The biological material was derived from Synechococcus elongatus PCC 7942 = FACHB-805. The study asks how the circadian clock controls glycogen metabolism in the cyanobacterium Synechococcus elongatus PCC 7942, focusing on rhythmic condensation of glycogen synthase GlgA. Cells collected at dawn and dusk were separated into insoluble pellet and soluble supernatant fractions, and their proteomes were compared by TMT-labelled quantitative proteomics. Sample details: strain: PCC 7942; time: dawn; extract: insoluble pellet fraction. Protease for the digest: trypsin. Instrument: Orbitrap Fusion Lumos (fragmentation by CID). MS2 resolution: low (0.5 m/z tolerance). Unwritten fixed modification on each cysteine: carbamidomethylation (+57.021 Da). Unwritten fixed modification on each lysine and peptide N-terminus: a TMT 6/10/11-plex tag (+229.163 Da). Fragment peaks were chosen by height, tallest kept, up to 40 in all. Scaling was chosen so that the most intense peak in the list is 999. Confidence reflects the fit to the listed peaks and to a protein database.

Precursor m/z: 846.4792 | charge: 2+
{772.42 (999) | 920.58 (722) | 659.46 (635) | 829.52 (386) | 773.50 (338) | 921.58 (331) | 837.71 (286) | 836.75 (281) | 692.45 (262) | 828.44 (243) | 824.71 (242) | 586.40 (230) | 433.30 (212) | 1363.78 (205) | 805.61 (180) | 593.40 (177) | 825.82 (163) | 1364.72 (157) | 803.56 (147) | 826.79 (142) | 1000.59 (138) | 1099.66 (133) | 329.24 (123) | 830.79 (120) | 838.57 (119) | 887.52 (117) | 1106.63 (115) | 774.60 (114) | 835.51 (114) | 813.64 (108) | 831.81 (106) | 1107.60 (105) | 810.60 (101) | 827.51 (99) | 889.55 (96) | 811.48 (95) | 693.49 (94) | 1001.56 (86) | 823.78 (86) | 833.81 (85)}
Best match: VTYVIDGEGQIIR, probability 99%
Modified residues: only the fixed ones; Monoisotopic mass: 1690.9457 Da; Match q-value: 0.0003; Source protein: thioredoxin-dependent peroxiredoxin (Synpcc7942_2180, Q31L59); Species: Synechococcus elongatus; Neutral mass: 1690.944 Da
Fragment assignments:
- 329.24: b1
- 586.40: y5
- 593.40: b3
- 692.45: b4
- 693.49: b4 M+1
- 772.42: y7
- 773.50: y7 M+1
- 805.61: b5
- 837.71: prec-H2O^2
- 887.52: y8
- 920.58: b6
- 921.58: b6 M+1
- 1000.59: y9
- 1001.56: y9 M+1
- 1099.66: y10
- 1106.63: b8
- 1363.78: y12
- 1364.72: y12 M+1